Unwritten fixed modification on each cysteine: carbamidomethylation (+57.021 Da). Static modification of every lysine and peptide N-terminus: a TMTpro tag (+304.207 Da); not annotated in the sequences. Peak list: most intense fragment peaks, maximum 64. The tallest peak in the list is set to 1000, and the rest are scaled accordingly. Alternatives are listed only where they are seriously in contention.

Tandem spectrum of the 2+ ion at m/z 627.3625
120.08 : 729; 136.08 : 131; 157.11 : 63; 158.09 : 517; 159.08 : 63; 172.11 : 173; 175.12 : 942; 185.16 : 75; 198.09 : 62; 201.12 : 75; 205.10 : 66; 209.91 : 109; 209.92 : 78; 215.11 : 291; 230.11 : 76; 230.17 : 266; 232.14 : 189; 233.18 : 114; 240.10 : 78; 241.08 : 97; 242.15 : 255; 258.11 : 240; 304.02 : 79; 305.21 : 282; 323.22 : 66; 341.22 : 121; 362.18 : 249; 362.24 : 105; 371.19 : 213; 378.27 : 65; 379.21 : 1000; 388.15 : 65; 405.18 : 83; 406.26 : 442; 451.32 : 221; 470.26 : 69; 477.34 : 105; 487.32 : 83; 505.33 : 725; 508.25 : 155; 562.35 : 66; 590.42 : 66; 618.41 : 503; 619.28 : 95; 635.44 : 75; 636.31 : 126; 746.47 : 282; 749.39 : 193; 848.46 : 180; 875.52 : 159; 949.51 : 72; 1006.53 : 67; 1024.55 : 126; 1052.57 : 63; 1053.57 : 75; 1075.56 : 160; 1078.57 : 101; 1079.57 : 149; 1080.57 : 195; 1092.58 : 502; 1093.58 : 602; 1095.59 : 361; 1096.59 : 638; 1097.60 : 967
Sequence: TVLQEFGR
Estimated confidence: 0.99
PTMs: only the fixed ones
Elemental formula: C50[13C]7H93N13[15N]2O16
Monoisotopic mass: 1252.7100 Da
Backbone bonds with an ion: 7 of 7
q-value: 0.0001
Precursor neutral mass: 1252.710 Da
Fragment ions:
* 175.12 = y1
* 232.14 = y2
* 379.21 = y3
* 508.25 = y4
* 636.31 = y5
* 749.39 = y6
* 848.46 = y7
* 406.26 = b1
* 505.33 = b2
* 618.41 = b3
* 746.47 = b4
* 875.52 = b5
* 157.11 = y1-H2O
* 158.09 = y1-NH3
* 215.11 = y2-NH3
* 362.18 = y3-NH3
* 619.28 = y5-NH3
* 487.32 = b2-H2O
* 378.27 = a1
* 477.34 = a2
* 590.42 = a3
* 205.10 = int(FG)
* 230.11 = int(QE-CO)
* 240.10 = int(QE-H2O)
* 242.15 = int(LQ)
* 258.11 = int(QE)
* 341.22 = int(VLQ)
* 371.19 = int(LQE)
* 405.18 = int(QEF)
* 470.26 = int(VLQE)
* 120.08 = Imm-F
* 305.21 = whole tag

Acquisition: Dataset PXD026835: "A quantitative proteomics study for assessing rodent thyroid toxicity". Source species: Rattus norvegicus. Sample details: strain: Wistar (RjHan:WI), male; material: liver; fraction: 2. Enzyme used for proteolysis: trypsin. Tandem mass spectra were obtained on Q Exactive HF by means of HCD fragmentation.